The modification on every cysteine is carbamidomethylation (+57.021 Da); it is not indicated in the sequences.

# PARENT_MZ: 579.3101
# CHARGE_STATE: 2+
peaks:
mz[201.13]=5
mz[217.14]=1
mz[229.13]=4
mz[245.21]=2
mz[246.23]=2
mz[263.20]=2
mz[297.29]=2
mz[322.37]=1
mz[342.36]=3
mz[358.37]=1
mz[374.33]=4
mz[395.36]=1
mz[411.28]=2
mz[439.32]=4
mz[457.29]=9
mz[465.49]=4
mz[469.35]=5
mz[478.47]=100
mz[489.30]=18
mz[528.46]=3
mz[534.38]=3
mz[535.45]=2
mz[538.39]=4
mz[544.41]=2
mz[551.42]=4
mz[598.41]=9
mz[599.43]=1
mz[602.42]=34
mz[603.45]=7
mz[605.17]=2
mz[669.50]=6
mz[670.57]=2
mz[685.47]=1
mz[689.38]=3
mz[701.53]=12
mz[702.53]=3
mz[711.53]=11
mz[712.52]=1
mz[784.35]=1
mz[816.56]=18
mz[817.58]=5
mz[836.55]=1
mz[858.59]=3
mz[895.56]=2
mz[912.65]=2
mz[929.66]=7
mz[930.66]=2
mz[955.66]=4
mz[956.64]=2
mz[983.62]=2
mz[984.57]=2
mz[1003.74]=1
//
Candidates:
1. N[+0.9840]LLDVIDQAR 99%
Error: -2.7 ppm
Intensity explained: 49%
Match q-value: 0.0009
Protein: Focal adhesion kinase 1 (PTK2, Q05397)
Observed mass: 1156.606 Da
Peak identities: 374.33 -> y3 | 489.30 -> y4 | 602.42 -> y5 | 701.53 -> y6 | 816.56 -> y7 | 929.66 -> y8 | 465.49 -> y8^2+ | 229.13 -> b2 | 342.36 -> b3 | 457.29 -> b4 | 669.50 -> b6 | 983.62 -> b9 | 439.32 -> b4-18 | 538.39 -> b5-18 | 895.56 -> b8-17 | 201.13 -> a2 | 528.46 -> a5 | 955.66 -> a9 | 603.45 -> y5 isotope | 670.57 -> b6 isotope | 702.53 -> y6 isotope | 817.58 -> y7 isotope | 930.66 -> y8 isotope | 984.57 -> b9 isotope

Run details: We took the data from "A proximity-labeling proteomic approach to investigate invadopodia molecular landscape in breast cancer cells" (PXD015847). Taxon: Homo sapiens. The sample was digested using trypsin. Spectra from LTQ Orbitrap Velos. Low-resolution MS/MS; allow 0.5 m/z on fragment masses.